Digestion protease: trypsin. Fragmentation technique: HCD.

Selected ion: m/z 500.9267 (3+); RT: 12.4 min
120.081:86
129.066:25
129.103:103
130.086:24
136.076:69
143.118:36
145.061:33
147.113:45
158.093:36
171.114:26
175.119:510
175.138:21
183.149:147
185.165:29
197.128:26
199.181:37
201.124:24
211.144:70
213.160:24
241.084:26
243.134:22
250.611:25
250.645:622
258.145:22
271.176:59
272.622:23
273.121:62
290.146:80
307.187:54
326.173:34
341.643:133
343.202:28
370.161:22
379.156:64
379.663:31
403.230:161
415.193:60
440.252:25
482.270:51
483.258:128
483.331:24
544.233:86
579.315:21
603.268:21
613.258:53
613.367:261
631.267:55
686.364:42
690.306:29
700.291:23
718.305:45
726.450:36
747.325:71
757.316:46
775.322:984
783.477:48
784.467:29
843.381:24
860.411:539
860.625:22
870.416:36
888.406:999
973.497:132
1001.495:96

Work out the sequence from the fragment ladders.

A precursor at m/z 500.9267 with charge 3+ means a neutral mass of 1499.758 Da.

Start at 19.018 (water plus a proton) and follow the y series from the C-terminus:
y1 175.119: +156.101 = R
y2 290.146: +115.027 = D
y3 403.230: +113.084 = L/I
y5 613.367: +210.137 = a gap that fits L/I + P (order open)
y6 726.450: +113.083 = L/I
y7 783.477: +57.027 = G
Beyond the last y ion, up to the whole peptide (MH+): 717.29 = an unread stretch

b series | from N-terminus | start H+ (1.007):
b 415.193: +414.186 = an unread stretch
b 544.233: +129.040 = E
b 631.267: +87.034 = S
b 718.305: +87.038 = S
b 775.322: +57.017 = G
b 888.406: +113.084 = L/I
b 1001.495: +113.089 = L/I

Given the precursor mass, the b ion at 1001.495 and the y ion at 403.230 break bonds that are 97.05 apart: P

Partial sequence: [414.186 Da]ESSGLLPLDR. L is written for L/I.

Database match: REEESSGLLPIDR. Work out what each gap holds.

414.186 = REE (calculated 414.186)
The peptide's calculated mass is 1499.758 Da.

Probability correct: 99%
Assignments: int. GL-CO 143.118; int. SG 145.061; y1-NH3 158.093; int. GL 171.114; y1 175.119; int. LP-CO 183.149; int. LP 211.144; y4²⁺ 250.645; int. SGL 258.145; b4²⁺ 272.622; y2-NH3 273.121; y2 290.146; y5²⁺ 307.187; int. PID 326.173; b7-H2O²⁺ 379.156; y3 403.230; b3 415.193; y4-H2O 482.270; y4-NH3 483.258; b4 544.233; b5-H2O 613.258; y5 613.367; b5 631.267; a6 690.306; b6-H2O 700.291; b6 718.305; y6 726.450; a7 747.325; b7-H2O 757.316; b7 775.322; y7 783.477; a8 860.411; b8 888.406; a9 973.497; b9 1001.495